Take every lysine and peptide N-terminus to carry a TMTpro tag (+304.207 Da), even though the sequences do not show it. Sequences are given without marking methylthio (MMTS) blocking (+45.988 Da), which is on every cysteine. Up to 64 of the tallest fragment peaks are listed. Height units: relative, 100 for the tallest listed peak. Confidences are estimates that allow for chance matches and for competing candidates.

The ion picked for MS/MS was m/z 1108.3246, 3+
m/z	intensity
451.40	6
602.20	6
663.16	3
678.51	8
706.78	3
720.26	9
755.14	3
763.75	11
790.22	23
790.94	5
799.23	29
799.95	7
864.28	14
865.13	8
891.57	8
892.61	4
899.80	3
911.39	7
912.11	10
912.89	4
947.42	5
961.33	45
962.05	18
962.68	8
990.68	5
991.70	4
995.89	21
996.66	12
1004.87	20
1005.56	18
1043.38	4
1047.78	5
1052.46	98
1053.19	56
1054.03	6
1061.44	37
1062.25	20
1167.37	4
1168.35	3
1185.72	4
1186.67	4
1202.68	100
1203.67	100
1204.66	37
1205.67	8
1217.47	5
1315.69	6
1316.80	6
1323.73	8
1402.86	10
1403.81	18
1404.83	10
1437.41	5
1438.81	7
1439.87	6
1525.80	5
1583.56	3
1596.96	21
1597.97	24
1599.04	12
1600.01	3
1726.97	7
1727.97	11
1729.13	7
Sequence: VKTPSFGISAPQVSIPDVNVNLK, probability 99%
Chemical formula: C133[13C]21H255N31[15N]6O42
Share of listed intensity explained: 52%
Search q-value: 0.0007
Species: Homo sapiens
Precursor neutral mass: 3321.952 Da
Residues whose order the peaks leave open: V1-I8, P11-Q12, P16-D17, N19-V20, N21-L22
Ions assigned:
y1	451.40
y3	678.51
y5	891.57
y6	990.68
y8	1202.68
y9	1315.69
y10	1402.86
y13	1726.97
y13++	864.28
y14++	899.80
b8	1438.81
b8++	720.26
b9	1525.80
b9++	763.75
b10	1596.96
b10++	799.23
b12++	911.39
b13++	961.33
b14++	1004.87
b15++	1061.44
b17++	1167.37
b20++	1323.73
y8-NH3	1185.72
b15-H2O++	1052.46
y5 13C	892.61
y9 13C	1316.80
b8 13C	1439.87
b10 13C	1597.97

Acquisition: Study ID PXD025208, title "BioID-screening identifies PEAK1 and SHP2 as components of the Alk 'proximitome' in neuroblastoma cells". The sample originates from Homo sapiens. Experimental condition: strain: neuroblastoma cell line expressing inducible ALK-BirA*; material: cells; extract: streptavidin pull-down of biotinylated proteins. The digestion used trypsin. MS2 spectra: CID, acquired on Orbitrap Fusion Lumos. Fragment m/z values are accurate only to about 0.5.